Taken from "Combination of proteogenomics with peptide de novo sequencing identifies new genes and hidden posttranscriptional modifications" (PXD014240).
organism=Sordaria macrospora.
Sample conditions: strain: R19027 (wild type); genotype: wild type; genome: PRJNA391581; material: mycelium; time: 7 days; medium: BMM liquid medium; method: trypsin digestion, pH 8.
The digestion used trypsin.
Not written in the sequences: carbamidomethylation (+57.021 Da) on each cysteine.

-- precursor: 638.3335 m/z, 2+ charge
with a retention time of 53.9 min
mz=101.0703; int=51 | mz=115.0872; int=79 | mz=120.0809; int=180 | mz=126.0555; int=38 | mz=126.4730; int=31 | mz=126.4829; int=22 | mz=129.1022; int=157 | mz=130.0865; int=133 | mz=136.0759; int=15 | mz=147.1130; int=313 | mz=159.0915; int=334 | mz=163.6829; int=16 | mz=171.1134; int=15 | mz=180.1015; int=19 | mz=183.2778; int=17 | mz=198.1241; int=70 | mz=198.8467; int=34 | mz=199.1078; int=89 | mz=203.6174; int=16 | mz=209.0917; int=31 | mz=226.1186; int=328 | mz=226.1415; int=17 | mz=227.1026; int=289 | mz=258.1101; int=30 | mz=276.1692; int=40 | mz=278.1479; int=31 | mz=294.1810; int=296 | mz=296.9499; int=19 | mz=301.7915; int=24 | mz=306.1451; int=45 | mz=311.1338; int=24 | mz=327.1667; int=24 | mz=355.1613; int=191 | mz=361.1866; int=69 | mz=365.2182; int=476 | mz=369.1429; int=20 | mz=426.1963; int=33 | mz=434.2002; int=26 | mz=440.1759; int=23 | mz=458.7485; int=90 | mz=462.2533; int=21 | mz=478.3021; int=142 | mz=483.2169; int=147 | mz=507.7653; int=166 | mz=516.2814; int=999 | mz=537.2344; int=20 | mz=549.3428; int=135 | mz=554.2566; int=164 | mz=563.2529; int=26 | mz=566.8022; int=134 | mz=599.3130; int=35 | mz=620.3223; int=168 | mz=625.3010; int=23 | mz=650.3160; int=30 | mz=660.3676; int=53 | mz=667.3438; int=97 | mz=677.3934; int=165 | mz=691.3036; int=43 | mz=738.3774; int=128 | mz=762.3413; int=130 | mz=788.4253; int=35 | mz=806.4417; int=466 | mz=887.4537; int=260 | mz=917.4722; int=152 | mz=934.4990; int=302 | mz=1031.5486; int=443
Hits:
  [Acetyl]-TTPQEQAIAFK	0.99
Theoretical neutral mass: 1274.6507 Da | Precursor mass error: +1.4 ppm | Matched intensity: 77% | Protein's organism: Sordaria macrospora | Observed mass: 1274.652 Da | Residues whose order the peaks leave open: none
Peak annotations: 101.0703 (imm Q) | 120.0809 (imm F) | 129.1022 (y1-H2O+) | 130.0865 (y1-NH3+) | 147.1130 (y1+) | 171.1134 (int. TP-CO) | 198.1241 (int. PQ-CO) | 199.1078 (int. TP) | 226.1186 (int. PQ) | 227.1026 (b2-H2O+) | 258.1101 (int. QE) | 276.1692 (y2-H2O+) | 294.1810 (y2+) | 327.1667 (int. TPQ) | 355.1613 (int. PQE) | 365.2182 (y3+) | 458.7485 (y8-H2O++) | 478.3021 (y4+) | 483.2169 (int. PQEQ) | 507.7653 (y9-NH3++) | 516.2814 (y9++) | 549.3428 (y5+) | 554.2566 (int. PQEQA) | 566.8022 (y10++) | 660.3676 (y6-NH3+) | 667.3438 (int. PQEQAI) | 677.3934 (y6+) | 788.4253 (y7-H2O+) | 806.4417 (y7+) | 917.4722 (y8-NH3+) | 934.4990 (y8+) | 1031.5486 (y9+)